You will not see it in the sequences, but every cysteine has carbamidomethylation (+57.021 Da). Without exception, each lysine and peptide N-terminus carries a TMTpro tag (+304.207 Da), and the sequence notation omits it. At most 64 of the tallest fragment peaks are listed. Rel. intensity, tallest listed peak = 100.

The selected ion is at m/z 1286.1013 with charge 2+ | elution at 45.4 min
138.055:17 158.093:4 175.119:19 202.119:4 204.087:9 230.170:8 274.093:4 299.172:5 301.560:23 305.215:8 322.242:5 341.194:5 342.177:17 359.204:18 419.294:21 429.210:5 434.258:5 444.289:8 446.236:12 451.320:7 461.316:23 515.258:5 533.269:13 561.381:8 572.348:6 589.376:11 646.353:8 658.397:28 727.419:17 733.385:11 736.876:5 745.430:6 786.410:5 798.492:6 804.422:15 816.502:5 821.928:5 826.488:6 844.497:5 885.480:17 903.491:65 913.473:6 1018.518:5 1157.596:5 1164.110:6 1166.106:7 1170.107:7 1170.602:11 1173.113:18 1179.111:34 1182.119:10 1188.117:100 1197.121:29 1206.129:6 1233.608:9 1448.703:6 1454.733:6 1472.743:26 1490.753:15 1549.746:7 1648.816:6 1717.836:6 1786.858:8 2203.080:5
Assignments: 903.491 = y9 | 658.397 = b3-98 | 461.316 = b1 | 175.119 = y1 | 359.204 = y3 | 885.480 = y9-18 | 342.177 = y3-17 | 804.422 = y8 | 533.269 = y5 | 446.236 = y4 | 733.385 = y7 | 589.376 = b2 | 1233.608 = y12 | 305.215 = intact tag | 561.381 = a2 | 646.353 = y6 | 1549.746 = y15 | 1717.836 = y17-98 | 1648.816 = y16 | 1448.703 = y14 | 572.348 = b2-17 | 1018.518 = y10 | 341.194 = y3-18 | 786.410 = y8-18 | 429.210 = y4-17 | 515.258 = y5-18 | 158.093 = y1-17
Putative IDs:
* RQS(+79.97)S(+79.97)VTSQSQDVASLSSPSR [40%]
* RQS(+79.97)SVT(+79.97)SQSQDVASLSSPSR [40%]
* RQS(+79.97)SVTS(+79.97)QSQDVASLSSPSR [5%]
Same sequence; the site is what is uncertain.
Protein match: Calcium-transporting ATPase (Atp2b2, S4R1C4); Organism: Mus musculus; Observed mass: 2570.188 Da

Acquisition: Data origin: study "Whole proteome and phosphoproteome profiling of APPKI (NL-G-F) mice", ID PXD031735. organism=Mus musculus. Sample conditions: material: brain. Protein digestion was performed with trypsin. Precursors were fragmented using HCD; instrument: Q Exactive HF.